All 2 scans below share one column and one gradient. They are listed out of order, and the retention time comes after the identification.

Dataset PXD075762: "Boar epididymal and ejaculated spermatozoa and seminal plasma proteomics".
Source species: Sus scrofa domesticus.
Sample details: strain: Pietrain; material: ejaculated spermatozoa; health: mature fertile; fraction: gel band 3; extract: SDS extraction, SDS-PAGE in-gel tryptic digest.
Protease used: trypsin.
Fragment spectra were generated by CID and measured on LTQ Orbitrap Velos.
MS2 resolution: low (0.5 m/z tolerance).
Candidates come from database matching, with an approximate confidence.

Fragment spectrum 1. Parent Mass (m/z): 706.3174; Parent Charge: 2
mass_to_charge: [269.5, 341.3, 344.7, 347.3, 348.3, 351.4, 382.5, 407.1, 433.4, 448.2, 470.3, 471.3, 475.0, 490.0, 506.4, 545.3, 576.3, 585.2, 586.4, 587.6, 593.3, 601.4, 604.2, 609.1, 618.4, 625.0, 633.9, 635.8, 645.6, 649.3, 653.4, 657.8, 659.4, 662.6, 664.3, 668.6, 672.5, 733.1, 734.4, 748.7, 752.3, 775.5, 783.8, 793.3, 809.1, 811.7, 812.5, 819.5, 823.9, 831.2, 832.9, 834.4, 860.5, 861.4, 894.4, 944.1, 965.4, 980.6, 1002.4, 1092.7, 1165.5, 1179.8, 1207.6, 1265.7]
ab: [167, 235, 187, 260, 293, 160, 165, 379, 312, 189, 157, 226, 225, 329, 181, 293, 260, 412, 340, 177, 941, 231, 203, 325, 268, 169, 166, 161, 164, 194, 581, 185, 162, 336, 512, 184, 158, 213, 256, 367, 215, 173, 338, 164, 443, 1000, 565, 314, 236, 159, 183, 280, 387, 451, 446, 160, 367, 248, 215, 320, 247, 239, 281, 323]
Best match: NPEFIFAC(+57.02)SQAQ (secure)
Annotated peaks: 811.7 [y7+] | 593.3 [y5+] | 812.5 [y7+ iso1] | 664.3 [y6+] | 748.7 [b6+] | 1265.7 [b11+] | 819.5 [b7+] | 433.4 [y4+] | 576.3 [y5-NH3+] | 341.3 [b3+] | 601.4 [b5+] | 471.3 [b4-NH3+] | 470.3 [b4-H2O+]
Retention time: 69.0 min

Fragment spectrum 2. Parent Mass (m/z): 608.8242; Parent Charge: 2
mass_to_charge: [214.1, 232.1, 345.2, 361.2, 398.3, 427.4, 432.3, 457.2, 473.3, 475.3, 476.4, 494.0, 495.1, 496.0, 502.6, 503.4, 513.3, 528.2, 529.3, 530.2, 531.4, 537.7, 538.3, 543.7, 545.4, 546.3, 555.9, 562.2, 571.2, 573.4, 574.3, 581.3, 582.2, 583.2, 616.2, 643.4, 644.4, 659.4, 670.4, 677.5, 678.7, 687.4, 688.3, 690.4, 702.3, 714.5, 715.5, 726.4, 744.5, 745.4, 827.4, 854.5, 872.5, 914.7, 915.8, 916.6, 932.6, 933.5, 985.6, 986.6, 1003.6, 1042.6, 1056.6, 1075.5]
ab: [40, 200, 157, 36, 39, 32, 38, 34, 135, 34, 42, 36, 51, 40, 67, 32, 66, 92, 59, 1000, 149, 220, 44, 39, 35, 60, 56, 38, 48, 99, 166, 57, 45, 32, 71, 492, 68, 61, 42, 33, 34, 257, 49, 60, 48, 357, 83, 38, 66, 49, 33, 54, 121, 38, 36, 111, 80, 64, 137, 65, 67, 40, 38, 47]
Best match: AAAAW(+31.99)ALGQIGR (probable)
Annotated peaks: 530.2 [y5+] | 643.4 [y6+] | 714.5 [y7+] | 687.4 [b7+] | 537.7 [y10++] | 232.1 [y2+] | 574.3 [b6+] | 345.2 [y3+] | 531.4 [y5+ iso1] | 985.6 [b10+] | 473.3 [y4+] | 872.5 [b9+] | 573.4 [y11++] | 715.5 [y7+ iso1] | 932.6 [y8+] | 644.4 [y6+ iso1] | 1003.6 [y9+] | 513.3 [y5-NH3+] | 744.5 [b8+] | 659.4 [a7+] | 546.3 [a6+] | 854.5 [b9-H2O+] | 688.3 [b7+ iso1] | 1042.6 [b11+] | 1056.6 [y10-H2O+] | 726.4 [b8-H2O+] | 475.3 [a5+]
Retention time: 51.4 min